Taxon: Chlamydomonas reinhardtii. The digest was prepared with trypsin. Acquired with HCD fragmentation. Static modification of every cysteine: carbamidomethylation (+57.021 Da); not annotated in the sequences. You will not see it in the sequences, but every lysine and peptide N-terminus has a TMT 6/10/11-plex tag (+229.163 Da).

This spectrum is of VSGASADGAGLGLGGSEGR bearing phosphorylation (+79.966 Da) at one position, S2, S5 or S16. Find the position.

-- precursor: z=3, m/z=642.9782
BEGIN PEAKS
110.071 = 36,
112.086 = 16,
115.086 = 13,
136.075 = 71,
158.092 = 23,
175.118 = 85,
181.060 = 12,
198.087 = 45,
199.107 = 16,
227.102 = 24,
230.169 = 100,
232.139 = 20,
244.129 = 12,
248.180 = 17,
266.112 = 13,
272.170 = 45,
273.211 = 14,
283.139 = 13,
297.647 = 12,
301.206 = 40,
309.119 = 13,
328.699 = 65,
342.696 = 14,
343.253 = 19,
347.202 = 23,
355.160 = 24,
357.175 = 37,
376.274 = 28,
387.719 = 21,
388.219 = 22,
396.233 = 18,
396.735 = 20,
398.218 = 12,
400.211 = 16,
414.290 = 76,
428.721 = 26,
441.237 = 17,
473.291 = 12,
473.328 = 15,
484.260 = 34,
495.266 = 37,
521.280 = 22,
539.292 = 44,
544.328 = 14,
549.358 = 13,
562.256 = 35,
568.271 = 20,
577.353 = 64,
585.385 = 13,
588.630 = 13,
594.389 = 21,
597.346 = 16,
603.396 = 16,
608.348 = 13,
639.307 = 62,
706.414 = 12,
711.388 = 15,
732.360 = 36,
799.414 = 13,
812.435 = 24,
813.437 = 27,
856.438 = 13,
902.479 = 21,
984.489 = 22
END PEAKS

The site is S5, and the peptide is written VSGAS[+79.9663]ADGAGLGLGGSEGR. S5 fits b3 at 473.291 and b4 at 544.328; the alternative, S2, fails to. Compatible with y6 at 562.256 and y8 at 732.360: S5. Not compatible: S16.

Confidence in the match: almost certain
Assignments: Imm-R-NH3 at 112.09 | y1-NH3 at 158.09 | y1 at 175.12 | intact tag at 230.17 | y2 at 232.14 | b3 at 473.29 | b4 at 544.33 | y6 at 562.26 | y8 at 732.36 | b7-H3PO4 at 799.41 | b8-H3PO4 at 856.44 | b10-H3PO4 at 984.49